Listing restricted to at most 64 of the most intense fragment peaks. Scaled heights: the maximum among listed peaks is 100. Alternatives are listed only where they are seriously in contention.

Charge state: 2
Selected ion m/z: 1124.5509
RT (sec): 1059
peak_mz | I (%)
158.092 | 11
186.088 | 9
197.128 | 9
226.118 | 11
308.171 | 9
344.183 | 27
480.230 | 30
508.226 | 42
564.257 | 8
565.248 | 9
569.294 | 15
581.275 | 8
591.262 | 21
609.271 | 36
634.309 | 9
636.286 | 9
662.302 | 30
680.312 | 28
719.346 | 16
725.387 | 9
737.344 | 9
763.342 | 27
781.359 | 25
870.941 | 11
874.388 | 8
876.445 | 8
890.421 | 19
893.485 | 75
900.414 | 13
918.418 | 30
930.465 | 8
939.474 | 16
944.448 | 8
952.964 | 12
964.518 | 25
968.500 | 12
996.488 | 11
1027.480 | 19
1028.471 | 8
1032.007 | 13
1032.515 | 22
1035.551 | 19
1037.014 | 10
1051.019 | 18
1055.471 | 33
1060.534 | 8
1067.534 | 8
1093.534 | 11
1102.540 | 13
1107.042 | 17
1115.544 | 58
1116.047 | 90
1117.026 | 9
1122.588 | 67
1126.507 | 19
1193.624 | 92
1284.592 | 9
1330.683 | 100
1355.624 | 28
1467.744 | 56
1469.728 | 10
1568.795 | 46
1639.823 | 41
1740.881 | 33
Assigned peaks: 344.183 (y3 +PVE) | 569.294 (y5 +PQ) | 725.387 (y6 +R) | 893.485 (y8 +PA) | 964.518 (y9 +A) | 1035.551 (y10 +A) | 1122.588 (y11 +S) | 1193.624 (y12 +A) | 1330.683 (y13 +H) | 1467.744 (y14 +H) | 1568.795 (y15 +T) | 1639.823 (y16 +A) | 1740.881 (y17 +T) | 870.941 (y17(2+)) | 939.474 (y18(2+) +H) | 996.488 (y20(2+) +GG) | 1032.007 (y21(2+) +A) | 1067.534 (y22(2+) +A) | 186.088 (b2 +(cam)-GA) | 508.226 (b6) | 609.271 (b7 +T) | 680.312 (b8 +A) | 781.359 (b9 +T) | 918.418 (b10 +H) | 1055.471 (b11 +H) | 1126.507 (b12 +A) | 1284.592 (b14 +SA) | 1355.624 (b15 +A) | 952.964 (b20(2+)) | 1051.019 (b22(2+) +PV) | 876.445 (y8-NH3) | 930.465 (y18-H2O(2+)) | 591.262 (b7-H2O) | 662.302 (b8-H2O) | 763.342 (b9-H2O) | 900.414 (b10-H2O) | 944.448 (b20-NH3(2+)) | 158.092 (a2) | 480.230 (a6) | 581.275 (a7) | 890.421 (a10) | 1027.480 (a11) | 1115.544 (precursor-H2O(2+)) | 1116.047 (precursor-NH3(2+)) | 197.128 (int(PV)) | 226.118 (int(PQ)) | 1032.515 (y21(2+)+i)
Peptide matches: {"(cam)-GAAGGHTATHHASAAPARPQPVE": 0.90}
Mass error: -0.9 ppm; Share of listed intensity explained: 88%; Cleavages seen: 18 of 22; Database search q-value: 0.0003; From protein: Ribonuclease E (rne, P21513); Neutral mass: 2247.087 Da; Order not fixed by the main ion series: P16-A17, P19-Q20, P21-V22

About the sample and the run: Origin (species): Escherichia coli. Proteolytic enzyme: trypsin. Which instrument and fragmentation? Q Exactive and HCD.